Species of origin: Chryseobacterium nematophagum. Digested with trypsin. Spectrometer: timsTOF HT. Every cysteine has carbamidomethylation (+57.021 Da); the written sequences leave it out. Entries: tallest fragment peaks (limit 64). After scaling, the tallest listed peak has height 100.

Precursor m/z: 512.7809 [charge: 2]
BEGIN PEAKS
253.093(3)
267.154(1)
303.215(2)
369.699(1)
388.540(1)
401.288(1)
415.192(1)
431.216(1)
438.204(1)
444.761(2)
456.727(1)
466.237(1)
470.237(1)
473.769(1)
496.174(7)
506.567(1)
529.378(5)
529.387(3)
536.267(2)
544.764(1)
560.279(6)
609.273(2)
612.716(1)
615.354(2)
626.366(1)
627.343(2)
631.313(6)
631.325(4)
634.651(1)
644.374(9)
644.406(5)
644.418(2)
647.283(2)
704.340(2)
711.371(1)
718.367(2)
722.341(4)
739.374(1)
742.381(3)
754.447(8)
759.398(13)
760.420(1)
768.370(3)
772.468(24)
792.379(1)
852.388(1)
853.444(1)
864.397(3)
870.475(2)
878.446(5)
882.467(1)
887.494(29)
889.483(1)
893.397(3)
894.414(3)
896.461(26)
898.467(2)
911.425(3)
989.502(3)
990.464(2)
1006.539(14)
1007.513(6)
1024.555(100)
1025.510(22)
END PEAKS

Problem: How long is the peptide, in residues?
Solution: 8 residues long.

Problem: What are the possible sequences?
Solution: HDQDIIRK, very strong, 99%

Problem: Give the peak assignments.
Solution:
253.093  b2
303.215  y2
431.216  b7-NH3²⁺
496.174  b4
529.378  y4
609.273  b5
644.406  y5
704.340  b6-H2O
722.341  b6
754.447  y6-H2O
772.468  y6
870.475  y7-NH3
878.446  b7
887.494  y7
1024.555  precursor

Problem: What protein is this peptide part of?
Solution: Enoyl-CoA hydratase (D1631_00790, A0A3M7TB36), residues 79 to 86 (not unique: other genes encoding it, 1).

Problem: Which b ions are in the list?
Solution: b2, b4, b5, b6 and b7.

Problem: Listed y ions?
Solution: y2, y4, y5, y6 and y7.